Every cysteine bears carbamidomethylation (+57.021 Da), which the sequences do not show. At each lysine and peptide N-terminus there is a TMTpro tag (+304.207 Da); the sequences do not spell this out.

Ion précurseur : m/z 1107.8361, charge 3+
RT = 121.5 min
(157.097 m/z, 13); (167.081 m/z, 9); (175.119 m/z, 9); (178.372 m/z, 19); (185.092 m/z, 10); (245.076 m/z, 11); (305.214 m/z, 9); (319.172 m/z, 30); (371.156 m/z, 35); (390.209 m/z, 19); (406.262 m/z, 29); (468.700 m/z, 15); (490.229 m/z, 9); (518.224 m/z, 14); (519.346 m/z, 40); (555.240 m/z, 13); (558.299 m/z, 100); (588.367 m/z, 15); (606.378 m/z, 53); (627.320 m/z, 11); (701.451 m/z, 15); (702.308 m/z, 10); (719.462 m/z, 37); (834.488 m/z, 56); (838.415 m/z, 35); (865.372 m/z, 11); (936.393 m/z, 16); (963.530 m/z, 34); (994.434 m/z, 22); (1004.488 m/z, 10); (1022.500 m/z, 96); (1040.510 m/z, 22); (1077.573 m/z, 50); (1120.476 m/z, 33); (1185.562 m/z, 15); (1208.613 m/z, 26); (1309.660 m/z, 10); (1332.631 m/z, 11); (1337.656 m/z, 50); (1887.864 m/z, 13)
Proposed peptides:
  TISIDENMEPSPTGDFYPSPNS(+79.97)PAAGSR: 99%
Modified residues: phosphorylation on S22
Precursor error: -0.1 ppm
Explained intensity: 89%
Measured neutral mass: 3320.486 Da
What each peak is: 175.119 y1, 319.172 y3, 390.209 y4, 558.299 y6, 936.393 y9, 468.700 y9++, 1120.476 y11, 406.262 b1, 519.346 b2, 606.378 b3, 719.462 b4, 834.488 b5, 963.530 b6, 1077.573 b7, 1208.613 b8, 1337.656 b9, 627.320 y7-H3PO4, 838.415 y9-H3PO4, 1022.500 y11-H3PO4, 1185.562 y12-H3PO4, 1332.631 y13-H3PO4, 588.367 b3-H2O, 701.451 b4-H2O, 1309.660 a9, 157.097 int. PS-CO, 167.081 int. PS-H2O, 185.092 int. PS, 245.076 int. DE, 371.156 int. PTGD, 518.224 int. PTGDF, 555.240 int. PSPTGD, 305.214 tag ion

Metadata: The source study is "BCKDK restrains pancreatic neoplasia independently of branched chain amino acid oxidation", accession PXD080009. Biological source: Mus musculus. Sample conditions: material: pancreas tissue; extract: phosphopeptide enrichment (Fe-NTA). The proteins were cleaved with trypsin. Instrument: Orbitrap Fusion Lumos (fragmentation by HCD).